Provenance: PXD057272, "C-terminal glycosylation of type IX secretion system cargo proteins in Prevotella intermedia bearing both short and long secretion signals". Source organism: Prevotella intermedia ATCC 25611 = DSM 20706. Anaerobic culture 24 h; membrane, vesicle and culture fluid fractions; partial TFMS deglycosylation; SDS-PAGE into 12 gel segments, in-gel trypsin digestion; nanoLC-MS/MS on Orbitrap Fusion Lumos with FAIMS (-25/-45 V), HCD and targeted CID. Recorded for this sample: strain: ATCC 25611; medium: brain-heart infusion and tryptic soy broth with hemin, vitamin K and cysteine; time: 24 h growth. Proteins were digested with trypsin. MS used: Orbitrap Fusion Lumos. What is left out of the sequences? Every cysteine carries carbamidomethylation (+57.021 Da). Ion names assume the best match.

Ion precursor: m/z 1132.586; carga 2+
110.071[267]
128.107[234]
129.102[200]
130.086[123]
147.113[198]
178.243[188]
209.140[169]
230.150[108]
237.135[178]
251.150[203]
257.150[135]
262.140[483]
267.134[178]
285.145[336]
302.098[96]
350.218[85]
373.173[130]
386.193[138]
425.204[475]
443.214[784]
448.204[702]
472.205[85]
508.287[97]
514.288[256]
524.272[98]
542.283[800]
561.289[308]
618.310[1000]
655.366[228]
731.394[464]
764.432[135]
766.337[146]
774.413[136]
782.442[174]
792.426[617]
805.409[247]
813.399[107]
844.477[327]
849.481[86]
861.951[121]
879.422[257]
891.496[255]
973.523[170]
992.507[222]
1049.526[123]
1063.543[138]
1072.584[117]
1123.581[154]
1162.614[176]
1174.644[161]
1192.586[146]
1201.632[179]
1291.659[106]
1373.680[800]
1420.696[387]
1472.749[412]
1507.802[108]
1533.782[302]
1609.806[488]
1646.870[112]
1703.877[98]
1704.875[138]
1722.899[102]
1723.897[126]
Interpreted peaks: 147.113 y1+, 262.140 y2+, 448.204 y4+, 561.289 y5+, 618.310 y6+, 731.394 y7+, 844.477 y8+, 973.523 y9+, 1072.584 y10+, 1201.632 y11+, 1373.680 y13+, 1472.749 y14+, 1609.806 y15+, 805.409 y15++, 1722.899 y16+, 861.951 y16++, 285.145 b2+, 386.193 b3+, 443.214 b4+, 542.283 b5+, 655.366 b6+, 792.426 b7+, 891.496 b8+, 1063.543 b10+, 1192.586 b11+, 1291.659 b12+, 1420.696 b13+, 1533.782 b14+, 1646.870 b15+, 1703.877 b16+, 129.102 y1-H2O+, 130.086 y1-NH3+, 373.173 y3-H2O+, 1704.875 y16-H2O+, 267.134 b2-H2O+, 425.204 b4-H2O+, 524.272 b5-H2O+, 774.413 b7-H2O+, 128.107 a1+, 257.150 a2+, 514.288 a5+, 764.432 a7+, 1123.581 parent-H2O++, 209.140 int(HV-CO), 237.135 int(HV), 251.150 int(IH), 302.098 int(GDE), 350.218 int(VIH), 110.071 immonium H, 1723.897 y16+ isotope
Best candidate: (ac)-IETGVIHVGDEVELLGLGEDK
Conf.: good
Mods: acetylation on the N-terminus | Calculated mass: 2263.1584 Da | Backbone bonds with an ion: 17 of 20 | Protein: Elongation factor Tu (tuf, A0A2G9IHV0) | Organism: Prevotella intermedia | Observed mass: 2263.157 Da | Order taken from the database: I1-E2, G9-D10, G18-E19